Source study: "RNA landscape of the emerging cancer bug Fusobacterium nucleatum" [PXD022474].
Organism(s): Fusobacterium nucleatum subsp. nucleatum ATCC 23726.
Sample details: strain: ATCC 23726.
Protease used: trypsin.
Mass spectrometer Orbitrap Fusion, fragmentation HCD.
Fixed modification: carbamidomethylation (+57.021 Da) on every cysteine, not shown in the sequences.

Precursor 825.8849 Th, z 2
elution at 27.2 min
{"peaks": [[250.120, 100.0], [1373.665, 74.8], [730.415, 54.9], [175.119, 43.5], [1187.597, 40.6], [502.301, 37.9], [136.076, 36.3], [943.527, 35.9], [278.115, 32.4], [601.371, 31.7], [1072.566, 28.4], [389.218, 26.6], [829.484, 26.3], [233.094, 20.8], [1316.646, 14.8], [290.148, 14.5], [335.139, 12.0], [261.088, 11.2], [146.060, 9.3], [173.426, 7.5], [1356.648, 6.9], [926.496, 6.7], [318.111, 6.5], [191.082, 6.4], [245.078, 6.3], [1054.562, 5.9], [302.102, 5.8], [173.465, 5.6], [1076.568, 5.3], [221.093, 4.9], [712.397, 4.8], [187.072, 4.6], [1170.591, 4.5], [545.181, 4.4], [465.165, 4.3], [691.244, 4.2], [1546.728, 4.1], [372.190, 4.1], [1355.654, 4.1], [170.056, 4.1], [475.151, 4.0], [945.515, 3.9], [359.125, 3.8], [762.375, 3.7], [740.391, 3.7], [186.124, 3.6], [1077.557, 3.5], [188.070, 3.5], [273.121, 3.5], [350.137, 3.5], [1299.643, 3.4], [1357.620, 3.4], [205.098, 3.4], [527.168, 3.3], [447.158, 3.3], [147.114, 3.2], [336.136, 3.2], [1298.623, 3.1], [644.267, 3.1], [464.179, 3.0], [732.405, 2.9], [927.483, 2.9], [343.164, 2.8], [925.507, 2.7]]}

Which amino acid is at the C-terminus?
Arginine (R)

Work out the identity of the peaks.
175.119 (y1) | 290.148 (y2) | 389.218 (y3) | 502.301 (y4) | 601.371 (y5) | 730.415 (y6) | 829.484 (y7) | 943.527 (y8) | 1072.566 (y9) | 1187.597 (y10) | 1316.646 (y11) | 1373.665 (y12) | 278.115 (b2) | 335.139 (b3) | 464.179 (b4) | 273.121 (y2-NH3) | 372.190 (y3-NH3) | 712.397 (y6-H2O) | 926.496 (y8-NH3) | 1054.562 (y9-H2O) | 1298.623 (y11-H2O) | 1355.654 (y12-H2O) | 1356.648 (y12-NH3) | 261.088 (b2-NH3) | 318.111 (b3-NH3) | 447.158 (b4-NH3) | 250.120 (a2) | 187.072 (internal-GE) | 221.093 (internal-YG) | 245.078 (internal-ED) | 302.102 (internal-GED) | 343.164 (internal-ENV) | 350.137 (internal-YGE) | 359.125 (internal-DEN) | 465.165 (internal-YGED) | 136.076 (immonium Y)

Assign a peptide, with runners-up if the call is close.
NYGEDENVEVIVDR, probability 99%